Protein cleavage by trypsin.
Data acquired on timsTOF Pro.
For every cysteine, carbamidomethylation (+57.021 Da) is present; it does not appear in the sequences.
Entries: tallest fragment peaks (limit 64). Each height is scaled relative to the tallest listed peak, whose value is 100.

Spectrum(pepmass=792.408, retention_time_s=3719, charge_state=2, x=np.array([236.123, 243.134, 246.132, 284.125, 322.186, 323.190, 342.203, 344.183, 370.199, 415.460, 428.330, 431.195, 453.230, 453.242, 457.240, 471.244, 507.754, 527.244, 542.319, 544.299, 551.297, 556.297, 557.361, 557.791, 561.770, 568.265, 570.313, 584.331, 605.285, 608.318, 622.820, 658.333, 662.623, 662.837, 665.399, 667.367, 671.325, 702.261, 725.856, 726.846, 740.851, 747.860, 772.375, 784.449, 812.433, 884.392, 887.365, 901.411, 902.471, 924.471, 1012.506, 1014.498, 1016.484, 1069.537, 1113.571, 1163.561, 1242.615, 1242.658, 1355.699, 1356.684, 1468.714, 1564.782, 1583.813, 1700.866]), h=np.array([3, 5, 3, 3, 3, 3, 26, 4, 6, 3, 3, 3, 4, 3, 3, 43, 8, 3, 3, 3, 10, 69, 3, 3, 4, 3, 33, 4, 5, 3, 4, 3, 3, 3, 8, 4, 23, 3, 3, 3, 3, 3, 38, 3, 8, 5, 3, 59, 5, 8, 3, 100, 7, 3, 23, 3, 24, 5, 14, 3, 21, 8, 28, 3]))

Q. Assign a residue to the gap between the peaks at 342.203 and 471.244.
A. Between the peaks lies a gap of 129.041, matching glutamate (E), for which the residue mass is 129.043.

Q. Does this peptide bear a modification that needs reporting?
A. None to report.

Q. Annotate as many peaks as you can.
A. 243.134 = int IE, 322.186 = y2, 342.203 = b3, 344.183 = int LET, 453.230 = b4-H2O, 471.244 = b4, 507.754 = y8++, 542.319 = a5, 556.297 = y4, 570.313 = b5, 622.820 = b11-H2O++, 665.399 = b6-H2O, 671.325 = y5, 772.375 = y6, 784.449 = a7, 812.433 = b7, 884.392 = y7-NH3, 901.411 = y7, 1014.498 = y8, 1113.571 = y9, 1242.615 = y10, 1355.699 = y11, 1583.813 = precursor

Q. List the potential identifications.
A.
- EVIEVLETDPHFR [99%]